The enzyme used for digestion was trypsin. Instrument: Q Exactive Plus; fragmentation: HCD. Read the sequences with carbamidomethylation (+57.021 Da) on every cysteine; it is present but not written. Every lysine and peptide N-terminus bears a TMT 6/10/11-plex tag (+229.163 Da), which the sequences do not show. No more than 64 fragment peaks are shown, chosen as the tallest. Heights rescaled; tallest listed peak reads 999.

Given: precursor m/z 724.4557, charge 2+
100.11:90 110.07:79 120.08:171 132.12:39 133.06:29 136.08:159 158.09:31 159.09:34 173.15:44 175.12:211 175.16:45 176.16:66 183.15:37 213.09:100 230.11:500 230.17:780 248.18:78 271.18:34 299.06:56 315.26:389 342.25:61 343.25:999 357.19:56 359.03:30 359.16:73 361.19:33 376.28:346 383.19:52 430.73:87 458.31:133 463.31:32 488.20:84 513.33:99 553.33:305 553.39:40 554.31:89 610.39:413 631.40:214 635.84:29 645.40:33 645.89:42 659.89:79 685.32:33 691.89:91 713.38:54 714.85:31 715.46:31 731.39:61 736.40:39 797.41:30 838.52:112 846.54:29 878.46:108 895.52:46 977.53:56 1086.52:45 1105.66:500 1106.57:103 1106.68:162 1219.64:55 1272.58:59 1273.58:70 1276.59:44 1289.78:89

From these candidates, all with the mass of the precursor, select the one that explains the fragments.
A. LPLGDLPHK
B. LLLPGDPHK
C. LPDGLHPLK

Option: A; peptide: LPLGDLPHK. Matches (b and y ions) = 9 for A, 7 for B and 4 for C.

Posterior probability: 0.95
Fragment assignments:
ion	m/z
H immonium	110.07
tag ion	230.17
a1	315.26
b1	343.25
y1	376.28
internal-PLGD	383.19
y2	513.33
y8²⁺	553.33
b3	553.39
y3	610.39
b6	838.52
y6	895.52
y8	1105.66